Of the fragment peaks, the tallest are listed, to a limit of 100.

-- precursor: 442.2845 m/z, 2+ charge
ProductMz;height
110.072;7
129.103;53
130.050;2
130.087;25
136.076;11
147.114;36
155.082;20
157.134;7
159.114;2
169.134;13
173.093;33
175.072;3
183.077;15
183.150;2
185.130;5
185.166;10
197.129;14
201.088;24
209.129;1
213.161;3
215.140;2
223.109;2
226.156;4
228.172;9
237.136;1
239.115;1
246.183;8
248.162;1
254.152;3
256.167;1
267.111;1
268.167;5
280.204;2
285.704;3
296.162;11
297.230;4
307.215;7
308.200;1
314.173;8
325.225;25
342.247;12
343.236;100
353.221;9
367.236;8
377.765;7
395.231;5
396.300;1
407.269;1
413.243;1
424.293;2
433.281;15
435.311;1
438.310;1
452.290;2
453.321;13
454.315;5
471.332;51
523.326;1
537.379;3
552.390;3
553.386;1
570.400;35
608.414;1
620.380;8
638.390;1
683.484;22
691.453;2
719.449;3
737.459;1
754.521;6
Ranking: {"EALVKPVK": "99%"}
Calculated mass: 882.5539 Da | Bonds covered: 7 of 7 | Order taken from the database: none
Annotation: 129.103 y1-H2O | 130.087 y1-NH3 | 147.114 y1 | 157.134 int(AL-CO) | 169.134 int(PV-CO) | 173.093 a2 | 183.077 b2-H2O | 185.130 int(AL) | 185.166 int(LV-CO) | 197.129 int(PV) | 201.088 b2 | 213.161 int(LV) | 226.156 int(KP) | 228.172 y2-H2O | 246.183 y2 | 285.704 y5 2+ | 296.162 b3-H2O | 314.173 b3 | 325.225 y3-H2O | 342.247 y6 2+ | 343.236 y3 | 377.765 y7 2+ | 395.231 b4-H2O | 413.243 b4 | 424.293 int(VKPV) | 433.281 precursor-H2O 2+ | 438.310 int(LVKP) | 453.321 y4-H2O | 471.332 y4 | 523.326 b5-H2O | 570.400 y5 | 620.380 b6-H2O | 638.390 b6 | 683.484 y6 | 719.449 b7-H2O | 737.459 b7 | 754.521 y7

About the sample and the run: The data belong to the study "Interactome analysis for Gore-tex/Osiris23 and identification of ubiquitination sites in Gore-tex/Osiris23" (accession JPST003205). organism=Drosophila melanogaster. Experimental condition: strain: Schneider 2 (S2) cells; material: cultured cells; medium: Sf-900II serum-free medium. Protease used: trypsin.